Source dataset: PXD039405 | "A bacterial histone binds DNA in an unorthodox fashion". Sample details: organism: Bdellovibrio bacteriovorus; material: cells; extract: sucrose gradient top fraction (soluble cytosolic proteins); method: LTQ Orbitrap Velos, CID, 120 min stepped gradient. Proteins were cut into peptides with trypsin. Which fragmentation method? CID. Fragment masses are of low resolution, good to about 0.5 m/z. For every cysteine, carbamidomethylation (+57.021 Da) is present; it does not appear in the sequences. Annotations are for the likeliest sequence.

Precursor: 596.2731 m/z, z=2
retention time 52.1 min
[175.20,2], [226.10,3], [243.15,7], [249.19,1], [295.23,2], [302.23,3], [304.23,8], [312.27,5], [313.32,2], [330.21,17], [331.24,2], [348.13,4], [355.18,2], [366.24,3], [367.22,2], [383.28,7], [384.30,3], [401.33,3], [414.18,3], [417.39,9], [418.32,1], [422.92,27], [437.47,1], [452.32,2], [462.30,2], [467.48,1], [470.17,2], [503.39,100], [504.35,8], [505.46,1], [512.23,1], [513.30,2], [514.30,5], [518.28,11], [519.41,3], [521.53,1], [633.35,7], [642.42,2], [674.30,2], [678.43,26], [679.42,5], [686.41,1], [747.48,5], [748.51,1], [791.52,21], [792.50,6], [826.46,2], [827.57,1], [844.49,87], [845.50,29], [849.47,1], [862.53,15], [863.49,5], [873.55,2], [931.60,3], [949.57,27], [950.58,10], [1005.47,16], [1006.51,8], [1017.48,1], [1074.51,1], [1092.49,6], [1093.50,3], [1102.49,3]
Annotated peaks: 175.20 is y1+; 304.23 is y2+; 414.18 is y7-H2O++; 417.39 is y3+; 418.32 is y3+ isotope; 503.39 is y8++; 518.28 is y4+; 519.41 is y4+ isotope; 633.35 is y5+; 674.30 is b6+; 1005.47 is y8+; 1006.51 is y8+ isotope; 1017.48 is b9+; 1092.49 is y9+; 1093.50 is y9+ isotope
Top candidate: VSCPN(deam)DTIER, probability 80%
Precursor neutral mass: 1190.532 Da